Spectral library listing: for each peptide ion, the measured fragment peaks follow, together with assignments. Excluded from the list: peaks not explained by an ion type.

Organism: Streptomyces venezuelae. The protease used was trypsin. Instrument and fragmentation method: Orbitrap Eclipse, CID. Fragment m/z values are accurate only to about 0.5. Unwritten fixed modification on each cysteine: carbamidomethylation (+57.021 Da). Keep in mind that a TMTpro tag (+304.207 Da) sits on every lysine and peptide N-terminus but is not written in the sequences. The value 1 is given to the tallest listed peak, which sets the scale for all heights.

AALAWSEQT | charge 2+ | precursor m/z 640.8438
248.15:0.017 y2
464.24:0.035 y4
560.44:0.021 b3
631.88:1.000 parent-H2O(2+)
721.38:0.021 y6
817.56:0.116 b5
904.63:0.042 b6
1033.64:0.072 b7
Probability correct: 99%